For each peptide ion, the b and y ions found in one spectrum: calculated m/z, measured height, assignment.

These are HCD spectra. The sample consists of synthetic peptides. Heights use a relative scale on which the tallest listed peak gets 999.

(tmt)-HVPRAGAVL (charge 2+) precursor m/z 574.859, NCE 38
132.102 95 y1
231.170 263 y2
360.229 252 b4 2+
367.229 936 b1
395.748 32 b5 2+
424.259 84 b6 2+
430.266 21 y5
459.777 347 b7 2+
466.298 999 b2
509.311 379 b8 2+
563.350 21 b3
586.367 42 y6
683.420 736 y7
782.488 505 y8
918.547 63 b7
1017.616 21 b8

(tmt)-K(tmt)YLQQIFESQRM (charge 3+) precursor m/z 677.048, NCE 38
150.058 60 y1
294.218 240 b1 2+
306.159 40 y2
375.749 430 b2 2+
399.184 40 y6 2+
432.291 450 b3 2+
434.218 30 y3
496.321 669 b4 2+
521.250 320 y4
560.350 999 b5 2+
587.428 110 b1
616.892 480 b6 2+
650.293 180 y5
690.426 200 b7 2+
750.491 70 b2
754.948 190 b8 2+
797.361 430 y6
863.576 50 b3
910.445 220 y7
991.634 80 b4
1038.504 160 y8
1119.693 40 b5
1166.562 130 y9
1279.646 60 y10
1442.710 50 y11

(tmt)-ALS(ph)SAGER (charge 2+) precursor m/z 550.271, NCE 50
175.119 999 y1
301.207 440 b1
304.162 50 y2
361.183 50 y3
414.291 160 b2
432.220 60 y4
519.252 80 y5

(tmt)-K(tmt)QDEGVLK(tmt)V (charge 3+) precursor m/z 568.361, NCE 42
294.218 120 b1 2+
294.718 30 y3 2+
344.252 110 y4 2+
358.247 60 b2 2+
415.760 999 b3 2+
475.344 300 y2
480.282 220 b4 2+
494.797 60 y7 2+
508.792 430 b5 2+
558.327 490 b6 2+
558.827 200 y8 2+
587.428 100 b1
588.428 350 y3
614.869 230 b7 2+
687.497 50 y4
744.518 180 y5
830.514 100 b3
873.561 180 y6
988.588 80 y7
1016.578 90 b5
1115.646 100 b6
1116.646 110 y8
1228.730 70 b7

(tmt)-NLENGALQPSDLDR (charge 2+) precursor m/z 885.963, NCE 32
175.119 999 y1
290.146 60 y2
344.213 599 b1
403.230 859 y3
457.297 300 b2
518.257 60 y4
586.340 480 b3
700.383 160 b4
702.342 539 y6
757.404 110 b5
828.441 280 b6
830.400 120 y7
941.525 240 b7
943.484 130 y8
1014.521 60 y9
1069.584 310 b8
1071.543 729 y10
1185.586 120 y11
1314.628 90 y12
1368.696 80 b11
1427.713 60 y13
1596.807 80 b13

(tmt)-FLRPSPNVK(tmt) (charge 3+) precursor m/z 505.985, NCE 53
323.716 60 b3 2+
343.724 20 y4 2+
372.242 40 b4 2+
376.276 549 y1
377.239 999 b1
415.758 20 b5 2+
475.344 190 y2
490.323 360 b2
521.306 40 b7 2+
589.387 140 y3
646.424 30 b3
686.440 120 y4
773.472 30 y5
870.525 20 y6

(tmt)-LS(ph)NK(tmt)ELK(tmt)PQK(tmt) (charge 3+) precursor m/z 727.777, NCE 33
343.254 180 b1
376.276 220 y1
479.826 150 y4 2+
491.280 30 b4 2+
504.334 50 y2
510.253 80 b2
536.368 310 y5 2+
555.802 80 b5 2+
600.889 100 y6 2+
601.387 999 y3
612.344 40 b6 2+
779.518 130 y7 2+
790.973 290 b7 2+
836.540 310 y8 2+
920.039 40 y9 2+
958.645 80 y4
1071.729 40 y5

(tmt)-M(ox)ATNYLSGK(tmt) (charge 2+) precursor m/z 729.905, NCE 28
376.276 510 y1
377.206 656 b1
433.297 728 y2
448.243 302 b2
520.329 999 y3
549.290 219 b3
633.413 822 y4
663.333 333 b4
796.477 312 y5
826.397 260 b5
910.520 552 y6
939.481 260 b6
1011.567 343 y7
1026.513 146 b7
1082.604 572 y8

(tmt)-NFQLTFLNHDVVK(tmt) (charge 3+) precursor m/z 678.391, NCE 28
344.213 57 b1
376.276 509 y1
413.753 867 y5 2+
470.774 358 y6 2+
475.344 754 y2
491.282 75 b2
527.316 151 y7 2+
574.413 754 y3
600.851 113 y8 2+
619.340 132 b3
651.374 94 y9 2+
672.867 377 b9 2+
689.440 999 y4
707.916 19 y10 2+
730.380 829 b10 2+
732.424 151 b4
779.914 358 b11 2+
826.498 226 y5
829.449 151 b12 2+
833.472 189 b5
940.541 207 y6
980.540 189 b6
1053.625 19 y7
1093.624 189 b7
1207.667 245 b8

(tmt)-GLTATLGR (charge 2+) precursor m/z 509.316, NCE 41
175.119 859 y1
232.140 140 y2
287.192 330 b1
345.224 120 y3
400.276 290 b2
446.272 120 y4
501.323 500 b3
517.309 150 y5
572.361 859 b4
618.357 240 y6
673.408 999 b5
731.441 110 y7
786.492 140 b6
843.514 230 b7